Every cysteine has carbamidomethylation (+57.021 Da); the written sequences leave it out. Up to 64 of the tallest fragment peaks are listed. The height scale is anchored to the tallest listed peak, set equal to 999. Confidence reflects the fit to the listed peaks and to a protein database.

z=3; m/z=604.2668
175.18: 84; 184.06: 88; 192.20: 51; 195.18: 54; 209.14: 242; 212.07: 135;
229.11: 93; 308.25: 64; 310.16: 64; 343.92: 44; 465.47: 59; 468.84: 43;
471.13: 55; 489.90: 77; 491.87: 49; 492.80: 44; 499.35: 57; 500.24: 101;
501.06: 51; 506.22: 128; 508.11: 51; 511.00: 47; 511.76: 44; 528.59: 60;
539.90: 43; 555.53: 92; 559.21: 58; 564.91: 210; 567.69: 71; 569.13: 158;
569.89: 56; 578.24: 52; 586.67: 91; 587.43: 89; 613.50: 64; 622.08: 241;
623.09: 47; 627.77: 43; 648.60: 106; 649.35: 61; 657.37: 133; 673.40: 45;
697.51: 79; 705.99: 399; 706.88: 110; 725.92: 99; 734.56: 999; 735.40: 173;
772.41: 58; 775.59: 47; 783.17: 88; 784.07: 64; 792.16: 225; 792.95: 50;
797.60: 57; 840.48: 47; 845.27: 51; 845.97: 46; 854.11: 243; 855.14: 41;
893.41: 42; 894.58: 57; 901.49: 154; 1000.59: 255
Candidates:
1. NNDGPANENGYGGGYRR | 99%
Mass error: +0.4 ppm
Cleavages seen: 7 of 16
Stretches of unproven order: N7-E8, N9-R16
Peak annotations: 175.18: y1; 212.07: b2-NH3; 229.11: b2; 500.24: y9++; 564.91: y10++ or b11-H2O++; 569.13: b6; 622.08: y11++ or b13-H2O++; 657.37: y12++; 705.99: y13++; 734.56: y14++; 792.16: y15++

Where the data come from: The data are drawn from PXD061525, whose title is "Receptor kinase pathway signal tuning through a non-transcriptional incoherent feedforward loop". organism=Arabidopsis thaliana. Enzyme: trypsin. The mass spectrometer was Orbitrap Fusion. MS2 resolution: low (0.5 m/z tolerance).